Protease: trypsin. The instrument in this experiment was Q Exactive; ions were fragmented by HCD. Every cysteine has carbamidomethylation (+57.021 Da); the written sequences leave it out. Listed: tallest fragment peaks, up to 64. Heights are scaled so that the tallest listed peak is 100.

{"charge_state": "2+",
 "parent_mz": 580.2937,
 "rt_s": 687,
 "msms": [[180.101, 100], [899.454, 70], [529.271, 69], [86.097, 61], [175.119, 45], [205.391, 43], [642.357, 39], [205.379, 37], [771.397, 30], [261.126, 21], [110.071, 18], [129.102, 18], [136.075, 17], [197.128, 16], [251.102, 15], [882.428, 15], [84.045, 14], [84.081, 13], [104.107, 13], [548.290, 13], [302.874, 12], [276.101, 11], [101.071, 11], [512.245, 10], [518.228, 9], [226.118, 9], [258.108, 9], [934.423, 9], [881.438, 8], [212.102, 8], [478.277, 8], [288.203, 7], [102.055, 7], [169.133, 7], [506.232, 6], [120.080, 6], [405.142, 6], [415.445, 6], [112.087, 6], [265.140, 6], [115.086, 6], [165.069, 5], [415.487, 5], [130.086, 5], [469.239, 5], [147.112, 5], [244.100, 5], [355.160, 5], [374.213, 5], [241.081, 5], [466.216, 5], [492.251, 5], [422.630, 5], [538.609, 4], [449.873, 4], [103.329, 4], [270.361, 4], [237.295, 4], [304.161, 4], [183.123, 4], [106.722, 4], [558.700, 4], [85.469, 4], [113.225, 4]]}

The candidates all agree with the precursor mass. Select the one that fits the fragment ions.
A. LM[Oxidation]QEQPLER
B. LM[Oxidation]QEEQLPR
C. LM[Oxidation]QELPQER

Pick C, LM[Oxidation]QELPQER. Matched b and y ions: 7 for A, 6 for B and 9 for C.

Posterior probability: 99%
Labelled peaks: y1 at 175.119, y2 at 304.161, y4 at 529.271, y4(2+) at 265.140, y5 at 642.357, y6 at 771.397, y7 at 899.454, b2 at 261.126, b4 at 518.228, y4-NH3 at 512.245, y7-H2O at 881.438, y7-NH3 at 882.428, b2-CH4SO at 197.128, precursor-CH4SO(2+) at 548.290, int(PQ) at 226.118, int(QE) at 258.108, int(M[Oxidation]Q) at 276.101, int(PQE) at 355.160, int(M[Oxidation]QE) at 405.142, imm. E-H2O at 84.045, imm. L/I at 86.097, imm. Q at 101.071, imm. E at 102.055, imm. R-NH3 at 112.087